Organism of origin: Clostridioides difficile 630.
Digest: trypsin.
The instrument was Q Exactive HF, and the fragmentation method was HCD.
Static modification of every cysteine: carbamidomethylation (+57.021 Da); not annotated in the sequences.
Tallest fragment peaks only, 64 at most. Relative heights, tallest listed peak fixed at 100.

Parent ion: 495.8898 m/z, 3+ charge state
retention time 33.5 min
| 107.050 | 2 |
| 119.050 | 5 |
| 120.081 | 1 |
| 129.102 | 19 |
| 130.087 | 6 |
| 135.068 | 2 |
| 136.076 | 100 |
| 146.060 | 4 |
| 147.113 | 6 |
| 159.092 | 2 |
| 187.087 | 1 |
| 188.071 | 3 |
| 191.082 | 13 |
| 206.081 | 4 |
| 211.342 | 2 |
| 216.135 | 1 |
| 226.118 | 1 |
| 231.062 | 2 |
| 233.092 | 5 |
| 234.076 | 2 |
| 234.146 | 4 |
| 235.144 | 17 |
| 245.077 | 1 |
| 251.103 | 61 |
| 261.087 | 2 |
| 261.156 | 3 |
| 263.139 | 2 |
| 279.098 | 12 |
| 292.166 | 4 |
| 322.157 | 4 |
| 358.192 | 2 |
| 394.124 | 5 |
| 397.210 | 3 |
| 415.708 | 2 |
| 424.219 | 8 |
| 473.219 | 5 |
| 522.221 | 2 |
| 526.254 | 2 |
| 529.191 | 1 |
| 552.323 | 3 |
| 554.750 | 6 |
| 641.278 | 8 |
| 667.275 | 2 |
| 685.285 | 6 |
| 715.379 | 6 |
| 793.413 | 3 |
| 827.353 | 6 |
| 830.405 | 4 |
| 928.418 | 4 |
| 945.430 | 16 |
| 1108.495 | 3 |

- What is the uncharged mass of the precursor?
  1484.648 Da, obtained as 3 × (m/z − 1.00728).

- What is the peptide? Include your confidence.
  {"DYVYDDYKYNK": "99%"}

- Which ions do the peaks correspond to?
  129.102: y_1-18 | 130.087: y_1-17 | 136.076: Imm-Y | 147.113: y_1 | 231.062: int DD | 235.144: int YV-28 | 251.103: a_2 | 261.087: b_2-18 | 261.156: y_2 | 263.139: int YV | 279.098: b_2 | 292.166: int YK | 358.192: y_5(2+) | 394.124: int YDD | 415.708: y_6(2+) | 424.219: y_3 | 473.219: y_7(2+) | 522.221: int DDYK | 554.750: y_8(2+) | 715.379: y_5 | 830.405: y_6 | 945.430: y_7 | 1108.495: y_8
Likely interfering peptide: YWDEYSK, charge 2, m/z 495.71; its peaks: 234.146: y_2 | 397.210: y_3 | 526.254: y_4 | 641.278: y_5 | 827.353: y_6